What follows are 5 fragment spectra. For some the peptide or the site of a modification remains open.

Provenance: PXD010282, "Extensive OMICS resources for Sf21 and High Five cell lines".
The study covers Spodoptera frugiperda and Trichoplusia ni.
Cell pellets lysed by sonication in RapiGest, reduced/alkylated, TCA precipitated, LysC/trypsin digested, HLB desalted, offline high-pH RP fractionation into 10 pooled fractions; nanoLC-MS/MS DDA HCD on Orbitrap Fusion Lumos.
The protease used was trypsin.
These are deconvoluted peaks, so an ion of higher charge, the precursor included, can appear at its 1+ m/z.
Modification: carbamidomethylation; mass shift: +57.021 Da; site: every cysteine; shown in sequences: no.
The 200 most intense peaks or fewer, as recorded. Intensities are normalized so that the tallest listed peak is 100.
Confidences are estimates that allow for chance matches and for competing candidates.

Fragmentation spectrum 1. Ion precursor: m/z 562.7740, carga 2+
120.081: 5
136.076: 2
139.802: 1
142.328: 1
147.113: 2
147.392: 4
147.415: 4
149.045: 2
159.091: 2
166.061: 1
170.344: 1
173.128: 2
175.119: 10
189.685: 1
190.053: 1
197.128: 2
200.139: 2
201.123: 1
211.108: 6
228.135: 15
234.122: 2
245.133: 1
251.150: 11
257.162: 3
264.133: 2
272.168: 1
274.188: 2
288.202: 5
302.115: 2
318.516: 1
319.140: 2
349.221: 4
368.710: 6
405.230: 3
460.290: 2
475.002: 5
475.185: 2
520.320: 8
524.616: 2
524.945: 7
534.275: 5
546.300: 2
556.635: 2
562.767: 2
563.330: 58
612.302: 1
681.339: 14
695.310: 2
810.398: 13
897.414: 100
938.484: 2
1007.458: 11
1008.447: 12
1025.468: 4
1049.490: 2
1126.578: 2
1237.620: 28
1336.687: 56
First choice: VQSEFEMVR (confidence 99%)
Precursor mass error: +0.2 ppm
Fragment annotation: y7 = 897.414 | b2 = 228.135 | y5 = 681.339 | y8-NH3 = 1008.447 | y8-H2O = 1007.458 | y1 = 175.119 | b2-NH3 = 211.108 | imm F = 120.081 | y4 = 534.275 | y8 = 1025.468 | y3 = 405.230 | y2-NH3 = 257.162 | y2 = 274.188 | a2 = 200.139

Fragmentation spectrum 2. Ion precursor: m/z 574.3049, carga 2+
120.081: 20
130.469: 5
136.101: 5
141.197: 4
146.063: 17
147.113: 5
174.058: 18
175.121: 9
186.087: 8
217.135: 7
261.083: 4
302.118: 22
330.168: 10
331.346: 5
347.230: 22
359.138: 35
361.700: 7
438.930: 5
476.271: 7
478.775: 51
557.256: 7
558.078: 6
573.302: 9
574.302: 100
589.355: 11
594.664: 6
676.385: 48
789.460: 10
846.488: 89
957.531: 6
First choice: (ac)-MQGLSIESLK (confidence 50%); alternatively (ac)-MQGLSLESLK (confidence 50%)
Mass alone cannot separate the I and L versions.
Fragment annotation for the first candidate: parent^2+ = 574.302 | y8 = 846.488 | y9-H2O^2+ = 478.775 | y6 = 676.385 | b3 = 359.138 | y3 = 347.230 | b2 = 302.118 | b1 = 174.058 | a1 = 146.063 | y5 = 589.355 | internal SIE = 330.168 | y7 = 789.460 | internal QG = 186.087 | y4 = 476.271 | y9-NH3 = 957.531 | y1 = 147.113

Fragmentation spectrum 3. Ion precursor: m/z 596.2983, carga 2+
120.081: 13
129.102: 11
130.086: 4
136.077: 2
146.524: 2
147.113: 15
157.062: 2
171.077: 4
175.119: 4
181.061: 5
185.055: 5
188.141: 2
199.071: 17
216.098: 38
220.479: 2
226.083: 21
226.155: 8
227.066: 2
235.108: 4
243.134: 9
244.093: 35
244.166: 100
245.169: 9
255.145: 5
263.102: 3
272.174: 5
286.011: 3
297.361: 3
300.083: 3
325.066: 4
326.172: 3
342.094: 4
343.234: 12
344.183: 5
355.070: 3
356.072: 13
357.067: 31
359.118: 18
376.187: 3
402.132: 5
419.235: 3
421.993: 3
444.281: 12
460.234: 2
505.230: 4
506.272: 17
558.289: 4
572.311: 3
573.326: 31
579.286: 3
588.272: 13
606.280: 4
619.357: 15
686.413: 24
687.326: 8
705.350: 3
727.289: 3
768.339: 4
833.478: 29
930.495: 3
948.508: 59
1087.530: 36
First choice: NEDFLETVPK (confidence 99%)
Precursor mass error: +0.1 ppm
Fragment annotation: y2 = 244.166 | y8 = 948.508 | a2 = 216.098 | b2 = 244.093 | y5 = 573.326 | y7 = 833.478 | y6 = 686.413 | b2-H2O = 226.083 | b3 = 359.118 | y1 = 147.113 | imm F = 120.081 | y4 = 444.281 | y3 = 343.234 | y1-H2O = 129.102 | internal LE = 243.134 | y2 isotope = 245.169 | y2-H2O = 226.155 | internal LET = 344.183 | y1-NH3 = 130.086 | b3-NH3 = 342.094 | internal EDFL = 505.230 | internal DF-CO = 235.108 | internal DFL = 376.187 | internal DF = 263.102 | y8-H2O = 930.495 | internal LET-H2O = 326.172 | b2-NH3 = 227.066

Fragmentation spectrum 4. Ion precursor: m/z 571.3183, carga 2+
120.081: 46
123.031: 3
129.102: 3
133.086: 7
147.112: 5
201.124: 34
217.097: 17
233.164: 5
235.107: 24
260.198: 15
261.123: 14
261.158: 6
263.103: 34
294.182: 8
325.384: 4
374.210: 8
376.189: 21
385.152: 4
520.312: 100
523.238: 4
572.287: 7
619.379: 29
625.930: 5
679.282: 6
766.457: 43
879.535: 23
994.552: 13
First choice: FDLFVPYLK (confidence 99%)
Precursor mass error: +0.1 ppm
Fragment annotation: y4 = 520.312 | imm F = 120.081 | y6 = 766.457 | b2 = 263.103 | y5 = 619.379 | a2 = 235.107 | y7 = 879.535 | b3 = 376.189 | y2 = 260.198 | internal PY = 261.123 | y8 = 994.552 | internal PYL = 374.210 | internal LF = 261.158 | y1 = 147.112 | internal LF-CO = 233.164 | y1-H2O = 129.102

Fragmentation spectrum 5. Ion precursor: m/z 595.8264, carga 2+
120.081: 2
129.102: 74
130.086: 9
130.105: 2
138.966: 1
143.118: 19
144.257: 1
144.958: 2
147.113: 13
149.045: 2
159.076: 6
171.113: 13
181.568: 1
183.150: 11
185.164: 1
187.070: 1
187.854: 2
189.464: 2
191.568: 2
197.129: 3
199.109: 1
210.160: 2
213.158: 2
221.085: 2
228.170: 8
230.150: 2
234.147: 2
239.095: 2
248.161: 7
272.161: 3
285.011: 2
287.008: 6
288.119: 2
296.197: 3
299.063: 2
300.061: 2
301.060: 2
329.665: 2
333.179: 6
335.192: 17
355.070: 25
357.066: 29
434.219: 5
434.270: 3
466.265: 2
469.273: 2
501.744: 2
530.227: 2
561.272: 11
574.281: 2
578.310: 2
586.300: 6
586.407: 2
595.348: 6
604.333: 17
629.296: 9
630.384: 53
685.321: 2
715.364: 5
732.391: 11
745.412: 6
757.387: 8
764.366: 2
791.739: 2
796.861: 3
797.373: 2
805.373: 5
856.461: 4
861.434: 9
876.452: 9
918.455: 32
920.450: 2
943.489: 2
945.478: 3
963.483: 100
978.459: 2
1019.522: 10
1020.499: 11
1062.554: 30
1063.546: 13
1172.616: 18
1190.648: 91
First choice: KVSMDPVVSTK (confidence 99%)
Precursor mass error: +0.5 ppm
Fragment annotation: y9 = 963.483 | parent = 1190.648 | y1-H2O = 129.102 | y6 = 630.384 | y10 = 1062.554 | y3 = 335.192 | y1 = 147.113 | b5 = 561.272 | y8 = 876.452 | y1-NH3 = 130.086 | b2 = 228.170 | b7 = 757.387 | y2 = 248.161 | y7 = 745.412 | b8 = 856.461 | internal PVV = 296.197 | y9-H2O = 945.478 | b9 = 943.489 | b6^2+ = 329.665 | y2-H2O = 230.150 | b2-H2O = 210.160 | y1-H2O isotope = 130.105